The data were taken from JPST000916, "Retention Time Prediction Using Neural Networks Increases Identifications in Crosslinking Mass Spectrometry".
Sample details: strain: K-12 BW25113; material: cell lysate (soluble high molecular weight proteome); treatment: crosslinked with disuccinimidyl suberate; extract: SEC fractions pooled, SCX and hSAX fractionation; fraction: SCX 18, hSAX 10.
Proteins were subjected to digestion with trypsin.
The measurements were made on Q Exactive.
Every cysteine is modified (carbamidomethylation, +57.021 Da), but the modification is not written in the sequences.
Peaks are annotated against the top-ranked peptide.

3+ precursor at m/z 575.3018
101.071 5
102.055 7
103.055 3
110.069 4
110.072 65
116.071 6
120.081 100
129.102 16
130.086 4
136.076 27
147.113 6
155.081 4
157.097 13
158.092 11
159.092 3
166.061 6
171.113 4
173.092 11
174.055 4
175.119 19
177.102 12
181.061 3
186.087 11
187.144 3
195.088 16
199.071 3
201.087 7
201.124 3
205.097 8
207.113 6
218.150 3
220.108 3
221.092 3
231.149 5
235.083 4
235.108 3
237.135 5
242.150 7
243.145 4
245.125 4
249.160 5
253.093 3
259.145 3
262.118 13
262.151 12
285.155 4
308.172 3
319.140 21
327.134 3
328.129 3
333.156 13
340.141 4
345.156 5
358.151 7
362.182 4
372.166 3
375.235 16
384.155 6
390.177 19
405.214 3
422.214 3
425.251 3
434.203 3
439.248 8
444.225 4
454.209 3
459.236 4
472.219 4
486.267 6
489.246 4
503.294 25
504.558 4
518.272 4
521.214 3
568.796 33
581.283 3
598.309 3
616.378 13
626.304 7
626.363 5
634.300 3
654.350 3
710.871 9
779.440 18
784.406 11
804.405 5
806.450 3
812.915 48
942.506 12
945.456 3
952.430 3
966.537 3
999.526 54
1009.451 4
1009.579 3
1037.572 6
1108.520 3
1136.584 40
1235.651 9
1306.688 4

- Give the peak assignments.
  y1+: 175.119
y2+: 262.151
y3+: 375.235
y4+: 503.294
y5+: 616.378
y6+: 779.440
y7+: 942.506
y8+: 999.526
y9+: 1136.584
y9++: 568.796
y10+: 1235.651
y11+: 1306.688
y12++: 710.871
y13++: 784.406
y14++: 812.915
b2+: 157.097
b5+: 489.246
b9+: 945.456
b10+: 1108.520
y1-NH3+: 158.092
y2-NH3+: 245.125
y4-NH3+: 486.267
y4-H2O++: 243.145
y14-NH3++: 804.405
b5-NH3+: 472.219
a2+: 129.102
int AV: 171.113
int GF-CO: 177.102
int NA: 186.087
int HG: 195.088
int IS: 201.124
int GF: 205.097
int GY: 221.092
int VH: 237.135
int IQ: 242.150
int FN: 262.118
int NAV: 285.155
int AVH: 308.172
int GFN: 319.140
int YY: 327.134
int FNA: 333.156
int HGY: 358.151
int GYY: 384.155
int GFNA: 390.177
int YIQ: 405.214
int NAVH: 422.214
int HGYY: 521.214
imm. Q: 101.071
imm. H: 110.072
imm. F: 120.081
imm. Y: 136.076

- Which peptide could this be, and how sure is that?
  VGFNAVHGYYIQISR (99%)

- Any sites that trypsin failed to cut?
  Missed cleavages: none.